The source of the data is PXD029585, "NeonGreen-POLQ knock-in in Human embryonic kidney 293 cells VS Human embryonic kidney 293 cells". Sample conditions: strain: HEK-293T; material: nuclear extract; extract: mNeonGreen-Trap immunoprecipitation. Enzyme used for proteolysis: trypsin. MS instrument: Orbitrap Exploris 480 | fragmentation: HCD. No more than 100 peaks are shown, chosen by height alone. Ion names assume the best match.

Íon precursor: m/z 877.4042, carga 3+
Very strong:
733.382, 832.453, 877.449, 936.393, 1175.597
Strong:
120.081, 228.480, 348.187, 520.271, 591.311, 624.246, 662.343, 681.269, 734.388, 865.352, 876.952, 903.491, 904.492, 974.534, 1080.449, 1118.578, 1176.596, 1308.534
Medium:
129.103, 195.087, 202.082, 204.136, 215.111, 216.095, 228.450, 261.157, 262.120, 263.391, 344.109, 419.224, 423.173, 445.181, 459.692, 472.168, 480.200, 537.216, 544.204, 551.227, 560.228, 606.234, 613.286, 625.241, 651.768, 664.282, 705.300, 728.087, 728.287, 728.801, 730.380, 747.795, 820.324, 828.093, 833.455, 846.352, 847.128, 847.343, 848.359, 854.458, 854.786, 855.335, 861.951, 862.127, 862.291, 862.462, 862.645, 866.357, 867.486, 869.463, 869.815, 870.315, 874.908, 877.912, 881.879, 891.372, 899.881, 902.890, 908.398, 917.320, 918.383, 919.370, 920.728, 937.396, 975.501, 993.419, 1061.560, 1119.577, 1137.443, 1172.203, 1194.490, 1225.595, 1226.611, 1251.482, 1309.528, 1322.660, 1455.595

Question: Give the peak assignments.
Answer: 204.14 y2, 261.16 y3, 348.19 y4, 419.22 y5, 520.27 y6, 591.31 y7, 662.34 y8, 733.38 y9, 832.45 y10, 903.49 y11, 974.53 y12, 1061.56 y13, 1118.58 y14, 1175.60 y15, 1322.66 y16, 195.09 b2, 423.17 b6, 480.20 b7, 537.22 b8, 624.25 b9, 681.27 b10, 865.35 b12, 936.39 b13, 993.42 b14, 1080.45 b15, 1194.49 b17, 1308.53 b19, 1455.60 b20, 899.88 b25++, 129.10 y1-H2O, 874.91 y23-NH3++, 606.23 b9-H2O, 847.34 b12-H2O, 918.38 b13-H2O, 459.69 b13-H2O++, 560.23 b16-H2O++, 747.80 b21-H2O++, 908.40 a13, 202.08 GGS internal, 262.12 GGF internal, 120.08 imm F, 734.39 y9 isotope, 833.46 y10 isotope, 866.36 b12 isotope, 904.49 y11 isotope, 937.40 b13 isotope, 1119.58 y14 isotope, 1176.60 y15 isotope, 1309.53 b19 isotope

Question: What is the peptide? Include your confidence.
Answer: HGGGGGGGSGPSAGSGGGGFGGSAAVAAATASGGK
Estimated probability: 0.99
Alternatives: none in contention

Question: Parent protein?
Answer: Polycomb protein SUZ12 (SUZ12, Q15022), residues 6 to 40.